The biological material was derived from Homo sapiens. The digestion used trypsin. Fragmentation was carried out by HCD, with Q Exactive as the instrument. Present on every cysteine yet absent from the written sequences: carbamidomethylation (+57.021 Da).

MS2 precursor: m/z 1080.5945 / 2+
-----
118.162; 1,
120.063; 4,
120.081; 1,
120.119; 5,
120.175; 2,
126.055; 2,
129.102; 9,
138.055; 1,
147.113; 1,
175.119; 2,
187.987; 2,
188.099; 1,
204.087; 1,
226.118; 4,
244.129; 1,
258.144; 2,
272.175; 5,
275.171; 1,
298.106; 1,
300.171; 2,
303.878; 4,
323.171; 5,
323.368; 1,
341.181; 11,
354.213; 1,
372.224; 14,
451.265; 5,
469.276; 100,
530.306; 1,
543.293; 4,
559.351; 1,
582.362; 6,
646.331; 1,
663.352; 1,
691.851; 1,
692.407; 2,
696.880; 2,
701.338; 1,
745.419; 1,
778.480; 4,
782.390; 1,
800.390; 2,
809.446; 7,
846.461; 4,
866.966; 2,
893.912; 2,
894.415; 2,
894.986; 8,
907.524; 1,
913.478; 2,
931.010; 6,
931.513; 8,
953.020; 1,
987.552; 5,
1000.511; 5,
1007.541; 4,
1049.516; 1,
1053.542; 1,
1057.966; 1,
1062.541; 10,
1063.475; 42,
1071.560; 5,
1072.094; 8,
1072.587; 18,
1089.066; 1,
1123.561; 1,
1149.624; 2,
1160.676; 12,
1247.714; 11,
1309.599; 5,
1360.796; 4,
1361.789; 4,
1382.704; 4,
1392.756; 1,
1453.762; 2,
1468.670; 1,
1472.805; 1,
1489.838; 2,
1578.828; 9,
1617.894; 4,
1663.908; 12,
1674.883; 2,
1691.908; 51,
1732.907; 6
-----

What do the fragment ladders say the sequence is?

For the precursor at m/z 1080.5945 in charge state 2+, the neutral mass is 2159.174 Da.

For the y series, read from the C-terminus and start from water plus a proton (19.018):
y1 147.113: +128.095 = K
y2 275.171: +128.058 = Q
y3 372.224: +97.053 = P
y4 469.276: +97.052 = P
y5 582.362: +113.086 = L/I
y7 778.480: +196.118 = a gap consistent with P + V
y8 907.524: +129.044 = E
y10 1160.676: +253.152 = a gap consistent with P + R
y11 1247.714: +87.038 = S
y12 1360.796: +113.082 = L/I
y13 1489.838: +129.042 = E
y14 1617.894: +128.056 = Q
y15 1732.907: +115.013 = D
What remains between the final y ion and the whole peptide (MH+)? 427.27 = unidentified residues

b series (read from the N-terminus; start 1.007, a proton):
b2 300.171: +299.164 = a gap consistent with L/I + W
b4 543.293: +243.122 = a gap consistent with D + K, or R + S
b6 800.390: +257.097 = a gap consistent with A + W, or C(+57.02) + P, or E + Q
b7 913.478: +113.088 = L/I
b8 1000.511: +87.033 = S
b(n) 1382.704: +382.193 = unidentified residues
b(n) 1578.828: +196.124 = a gap consistent with P + V
b(n) 1691.908: +113.080 = L/I

From b 300.171, y 1732.907 and the neutral mass: 128.11 = K

Reading, N- to C-terminus: <299.164>KDQELS<253.152>E<196.124>LPPQK (unresolved stretches are given as masses). L is written for L/I.

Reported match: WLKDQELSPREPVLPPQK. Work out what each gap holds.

Gap 299.164 -> WL (299.163)
Gap 253.152 -> PR (253.154)
Gap 196.124 -> PV (196.121)
Total: 2159.174 Da calculated, 2159.174 Da from the precursor.

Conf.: 99%
Peak identities: 129.102 (y1-H2O); 147.113 (y1); 226.118 (PQ internal); 244.129 (KD internal); 258.144 (y2-NH3); 272.175 (a2); 275.171 (y2); 300.171 (b2); 323.171 (PPQ internal); 354.213 (y3-H2O); 372.224 (y3); 451.265 (y4-H2O); 469.276 (y4); 543.293 (b4); 582.362 (y5); 691.851 (b11^2); 692.407 (PREPVL internal); 745.419 (y13^2); 778.480 (y7); 782.390 (b6-H2O); 800.390 (b6); 809.446 (y14^2); 846.461 (b14^2); 866.966 (y15^2); 894.986 (b15^2); 907.524 (y8); 913.478 (b7); 931.010 (y16^2); 931.513 (y16^2 iso1); 987.552 (y17^2); 1000.511 (b8); 1007.541 (b17^2); 1160.676 (y10); 1247.714 (y11); 1360.796 (y12); 1361.789 (y12 iso1); 1382.704 (b11); 1472.805 (y13-NH3); 1489.838 (y13); 1578.828 (b13); 1617.894 (y14); 1663.908 (a14); 1674.883 (b14-NH3); 1691.908 (b14); 1732.907 (y15)